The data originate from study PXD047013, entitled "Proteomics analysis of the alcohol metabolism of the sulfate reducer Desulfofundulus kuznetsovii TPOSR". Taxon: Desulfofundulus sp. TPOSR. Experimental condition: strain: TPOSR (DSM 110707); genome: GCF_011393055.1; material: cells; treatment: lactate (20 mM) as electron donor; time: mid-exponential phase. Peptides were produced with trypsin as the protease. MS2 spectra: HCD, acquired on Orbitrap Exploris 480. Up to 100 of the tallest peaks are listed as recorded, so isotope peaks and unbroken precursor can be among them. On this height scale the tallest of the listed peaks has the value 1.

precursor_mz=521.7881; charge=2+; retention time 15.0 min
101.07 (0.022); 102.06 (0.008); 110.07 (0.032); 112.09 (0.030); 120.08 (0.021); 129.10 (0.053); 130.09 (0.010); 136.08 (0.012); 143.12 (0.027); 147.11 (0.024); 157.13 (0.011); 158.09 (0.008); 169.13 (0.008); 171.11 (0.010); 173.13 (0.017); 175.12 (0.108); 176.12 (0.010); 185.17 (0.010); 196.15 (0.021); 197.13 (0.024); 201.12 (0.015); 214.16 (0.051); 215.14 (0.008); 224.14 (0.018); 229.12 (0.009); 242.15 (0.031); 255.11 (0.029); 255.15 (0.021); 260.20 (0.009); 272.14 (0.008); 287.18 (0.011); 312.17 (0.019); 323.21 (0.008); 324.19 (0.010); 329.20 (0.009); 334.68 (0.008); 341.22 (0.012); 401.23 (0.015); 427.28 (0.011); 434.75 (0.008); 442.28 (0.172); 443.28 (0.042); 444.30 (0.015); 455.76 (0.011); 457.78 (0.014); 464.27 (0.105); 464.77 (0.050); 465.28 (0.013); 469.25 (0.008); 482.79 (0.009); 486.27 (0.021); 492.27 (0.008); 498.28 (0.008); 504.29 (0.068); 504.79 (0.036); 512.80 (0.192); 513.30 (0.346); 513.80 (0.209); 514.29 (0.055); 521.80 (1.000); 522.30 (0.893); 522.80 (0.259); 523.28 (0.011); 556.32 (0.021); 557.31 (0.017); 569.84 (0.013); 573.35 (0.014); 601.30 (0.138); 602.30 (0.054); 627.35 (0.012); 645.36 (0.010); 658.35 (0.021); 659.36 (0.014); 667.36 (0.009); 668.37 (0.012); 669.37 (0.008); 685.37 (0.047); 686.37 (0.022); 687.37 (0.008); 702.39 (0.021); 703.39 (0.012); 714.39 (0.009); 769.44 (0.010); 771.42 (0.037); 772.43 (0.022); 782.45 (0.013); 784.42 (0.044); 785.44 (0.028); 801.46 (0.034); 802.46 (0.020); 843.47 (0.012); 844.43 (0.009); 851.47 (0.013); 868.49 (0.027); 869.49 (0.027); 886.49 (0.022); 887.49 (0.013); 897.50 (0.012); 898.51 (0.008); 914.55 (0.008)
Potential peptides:
* DRITDIGPR [99%]
Chemical formula: C43H75N15O15; Theoretical neutral mass: 1041.5567 Da; Error: +4.7 ppm; Bond coverage: 7 of 8; Measured neutral mass: 1041.562 Da; Order not shown by the fragments: G7-P8
Peak identities:
  442.28 y4
  601.30 b5
  175.12 y1
  464.27 y8²⁺
  602.30 b5 isotope
  464.77 y8²⁺ isotope
  443.28 y4 isotope
  112.09 Imm-R-NH3
  255.11 b2-NH3
  658.35 y6
  486.27 b4
  255.15 y2-NH3
  312.17 y3-NH3
  557.31 y5
  659.36 y6 isotope
  465.28 y8²⁺ 2nd isotope
  455.76 y8-NH3²⁺
  176.12 y1 isotope
  329.20 y3
  714.39 b6
  272.14 b2
  158.09 y1-NH3
  469.25 b4-NH3
Likely also present: QLVEELRR [z=2] - b2 242.15, b3 341.22, y3 444.30, y4 573.35, y5 702.39, y6 801.46, b7 868.49, y7 914.55